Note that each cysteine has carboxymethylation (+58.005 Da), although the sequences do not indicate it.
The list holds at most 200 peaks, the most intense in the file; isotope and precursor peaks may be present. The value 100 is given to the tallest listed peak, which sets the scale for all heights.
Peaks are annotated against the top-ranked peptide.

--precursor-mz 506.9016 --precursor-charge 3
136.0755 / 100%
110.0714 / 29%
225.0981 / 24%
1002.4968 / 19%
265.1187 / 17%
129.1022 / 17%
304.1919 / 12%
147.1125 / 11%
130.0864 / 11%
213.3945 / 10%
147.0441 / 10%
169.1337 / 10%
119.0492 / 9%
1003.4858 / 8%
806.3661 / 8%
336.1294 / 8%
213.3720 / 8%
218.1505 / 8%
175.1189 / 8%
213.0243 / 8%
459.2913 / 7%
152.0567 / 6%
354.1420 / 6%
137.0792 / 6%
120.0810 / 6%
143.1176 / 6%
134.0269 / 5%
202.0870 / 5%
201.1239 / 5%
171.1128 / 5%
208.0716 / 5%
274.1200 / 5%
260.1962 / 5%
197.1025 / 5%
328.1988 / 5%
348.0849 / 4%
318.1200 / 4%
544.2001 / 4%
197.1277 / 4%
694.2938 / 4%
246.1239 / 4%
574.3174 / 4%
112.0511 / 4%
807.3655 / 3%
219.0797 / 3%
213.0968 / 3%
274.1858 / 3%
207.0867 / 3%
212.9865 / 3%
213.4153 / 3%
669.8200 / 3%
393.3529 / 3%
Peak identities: 110.07 immonium H | 129.10 y1-H2O | 130.09 y1-NH3 | 136.08 immonium Y | 137.08 immonium Y isotope | 147.11 y1 | 169.13 internal-PV-CO | 197.10 internal-SH-CO | 197.13 internal-PV | 201.12 y2-NH3 | 207.09 internal-SH-H2O | 218.15 y2 | 225.10 internal-SH | 265.12 a2 | 328.20 y3-H2O | 336.13 internal-ESH-H2O | 348.08 internal-CAD | 354.14 internal-ESH | 459.29 y4 | 574.32 y5 | 806.37 y7 | 807.37 y7 isotope | 1002.50 y9
Leading candidate: YESHPVCADLQAK
Confidence in the match: 0.99
Not ruled out: none found
Chemical formula: C65H99N17O23S
Calculated monoisotopic mass: 1517.6820 Da
Mass error: +0.6 ppm
Observed mass: 1517.683 Da

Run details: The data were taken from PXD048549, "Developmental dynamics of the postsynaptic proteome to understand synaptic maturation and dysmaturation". The study's record names Callithrix jacchus and Mus musculus. Recorded for this sample: health: normal; time: adult; extract: postsynaptic density fraction. The digesting enzyme was trypsin. Mass spectrometer: Q Exactive HF-X. Fragmentation method: HCD.